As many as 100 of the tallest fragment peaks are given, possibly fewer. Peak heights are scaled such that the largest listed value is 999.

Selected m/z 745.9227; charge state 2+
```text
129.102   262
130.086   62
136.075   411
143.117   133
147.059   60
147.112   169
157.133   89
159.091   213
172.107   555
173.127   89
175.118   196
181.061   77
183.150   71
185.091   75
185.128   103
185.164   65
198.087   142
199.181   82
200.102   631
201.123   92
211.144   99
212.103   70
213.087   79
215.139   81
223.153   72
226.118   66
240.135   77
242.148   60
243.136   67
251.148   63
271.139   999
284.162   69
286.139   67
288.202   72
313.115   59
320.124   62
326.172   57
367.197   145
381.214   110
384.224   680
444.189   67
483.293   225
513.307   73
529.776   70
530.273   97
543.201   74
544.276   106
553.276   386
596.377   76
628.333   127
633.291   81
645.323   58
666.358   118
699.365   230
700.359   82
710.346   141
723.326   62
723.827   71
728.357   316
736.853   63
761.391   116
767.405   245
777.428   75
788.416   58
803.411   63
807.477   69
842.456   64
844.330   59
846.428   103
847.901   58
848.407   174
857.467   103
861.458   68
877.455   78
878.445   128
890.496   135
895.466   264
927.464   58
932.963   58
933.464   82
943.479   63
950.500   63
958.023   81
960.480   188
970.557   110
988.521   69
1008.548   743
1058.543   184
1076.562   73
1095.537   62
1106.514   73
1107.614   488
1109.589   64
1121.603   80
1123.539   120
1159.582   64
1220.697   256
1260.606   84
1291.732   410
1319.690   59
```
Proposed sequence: (cam)-AAALVLQTIWGYK - more likely than not
Precursor neutral mass: 1489.831 Da
Explained peaks:
- 271.139: b3
- 1008.548: y8
- 384.224: b4
- 200.102: b2
- 172.107: a2
- 1107.614: y9
- 136.075: imm Y
- 1291.732: y11
- 553.276: y4
- 895.466: y7
- 129.102: y1-H2O
- 1220.697: y10
- 767.405: y6
- 483.293: b5
- 159.091: imm W
- 147.112: y1
- 367.197: y3
- 878.445: y7-NH3
- 666.358: y5
- 185.128: internal AL
- 157.133: internal AL-CO
- 215.139: internal TI
- 877.455: y7-H2O
- 596.377: b6
- 807.477: b8-H2O
- 130.086: y1-NH3
- 242.148: internal LQ

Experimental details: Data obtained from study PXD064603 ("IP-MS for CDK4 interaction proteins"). Taxonomy: Homo sapiens. Sample details: strain: HEK-293T; material: cells; genotype: Flag empty vector; treatment: anti-Flag immunoprecipitation; time: 48 h after transfection; extract: Flag M2-agarose pull-down, SDS-PAGE. Protease used: trypsin. Mass spectrometer: Orbitrap Fusion Lumos. Fragmentation method: HCD.